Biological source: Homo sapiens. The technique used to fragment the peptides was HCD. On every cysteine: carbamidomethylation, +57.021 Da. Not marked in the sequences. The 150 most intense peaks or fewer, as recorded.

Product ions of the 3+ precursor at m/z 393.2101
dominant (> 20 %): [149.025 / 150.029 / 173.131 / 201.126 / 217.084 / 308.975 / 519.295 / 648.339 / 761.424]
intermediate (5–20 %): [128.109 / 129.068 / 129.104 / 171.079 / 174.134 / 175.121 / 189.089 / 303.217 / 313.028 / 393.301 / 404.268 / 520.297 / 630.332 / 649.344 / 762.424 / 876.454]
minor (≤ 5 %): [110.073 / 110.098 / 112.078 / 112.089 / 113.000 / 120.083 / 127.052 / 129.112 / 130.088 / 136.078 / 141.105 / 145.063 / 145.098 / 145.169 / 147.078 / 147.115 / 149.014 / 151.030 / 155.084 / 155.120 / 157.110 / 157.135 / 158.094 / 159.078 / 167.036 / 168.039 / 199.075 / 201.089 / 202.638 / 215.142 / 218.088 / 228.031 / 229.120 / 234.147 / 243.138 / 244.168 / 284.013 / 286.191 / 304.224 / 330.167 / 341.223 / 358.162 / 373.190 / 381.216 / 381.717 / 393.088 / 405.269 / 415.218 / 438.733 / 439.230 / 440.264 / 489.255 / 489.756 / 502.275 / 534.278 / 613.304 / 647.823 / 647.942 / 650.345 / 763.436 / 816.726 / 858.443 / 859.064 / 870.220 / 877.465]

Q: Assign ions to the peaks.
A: 112.089 = R-NH3 immonium | 157.110 = y1-H2O | 158.094 = y1-NH3 | 173.131 = a2 | 174.134 = a2 iso1 | 175.121 = y1 | 189.089 = int(TD-CO) | 199.075 = int(TD-H2O) | 201.126 = b2 | 202.638 = y3 2+ | 215.142 = int(LE-CO) | 217.084 = int(TD) | 218.088 = int(TD) iso1 | 229.120 = int(DL) | 243.138 = int(LE) | 286.191 = y2-NH3 | 303.217 = y2 | 304.224 = y2 iso1 | 381.216 = y6 2+ | 381.717 = y6 2+ iso1 | 404.268 = y3 | 405.269 = y3 iso1 | 438.733 = y7 2+ | 439.230 = y7 2+ iso1 | 489.255 = y8 2+ | 489.756 = y8 2+ iso1 | 502.275 = y4-NH3 | 519.295 = y4 | 520.297 = y4 iso1 | 630.332 = y5-H2O | 648.339 = y5 | 649.344 = y5 iso1 | 650.345 = y5 iso2 | 761.424 = y6 | 762.424 = y6 iso1 | 858.443 = y7-H2O | 876.454 = y7 | 877.465 = y7 iso1

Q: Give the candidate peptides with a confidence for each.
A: TVTDLEDTKR
Estimated confidence: 99%

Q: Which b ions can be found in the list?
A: b2.